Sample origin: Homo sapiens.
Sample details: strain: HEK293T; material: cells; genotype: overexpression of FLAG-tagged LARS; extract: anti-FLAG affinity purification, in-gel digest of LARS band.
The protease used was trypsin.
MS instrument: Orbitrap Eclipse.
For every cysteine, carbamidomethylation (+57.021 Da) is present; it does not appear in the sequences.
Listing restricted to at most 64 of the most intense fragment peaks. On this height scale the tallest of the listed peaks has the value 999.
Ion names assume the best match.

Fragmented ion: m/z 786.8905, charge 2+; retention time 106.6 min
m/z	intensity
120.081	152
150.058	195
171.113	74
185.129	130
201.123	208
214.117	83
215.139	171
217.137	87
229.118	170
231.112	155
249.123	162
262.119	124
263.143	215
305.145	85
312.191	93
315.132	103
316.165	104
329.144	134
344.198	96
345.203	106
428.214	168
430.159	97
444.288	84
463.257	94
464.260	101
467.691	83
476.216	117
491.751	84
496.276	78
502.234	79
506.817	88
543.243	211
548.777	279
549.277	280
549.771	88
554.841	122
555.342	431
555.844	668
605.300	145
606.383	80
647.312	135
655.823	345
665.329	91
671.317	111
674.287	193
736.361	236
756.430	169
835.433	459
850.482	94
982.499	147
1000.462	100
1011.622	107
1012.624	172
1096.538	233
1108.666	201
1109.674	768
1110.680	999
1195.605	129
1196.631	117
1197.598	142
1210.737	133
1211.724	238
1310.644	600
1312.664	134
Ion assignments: 150.058 (y1 +M), 263.143 (y2 +L), 312.191 (b3 +TPI), 665.329 (b6 +SEH), 736.361 (b7 +A), 835.433 (b8 +V), 982.499 (b9 +F), 491.751 (b9^2+), 1096.538 (b10 +N), 548.777 (b10^2+), 1195.605 (b11 +V), 1310.644 (b12 +D), 655.823 (b12^2+), 647.312 (b6-H2O), 171.113 (a2), 329.144 (internal NVD), 476.216 (internal FNVD), 120.081 (imm(F)), 549.277 (b10^2+ isotope)
Possible sequences:
- TPISEHAVFNVDLM, very high, 98%
Mods: none | Elemental formula: C70H109N17O22S | Calculated monoisotopic mass: 1571.7654 Da | Explained intensity: 33% | Taxon: Homo sapiens | Order taken from the database: T1-I3, S4-H6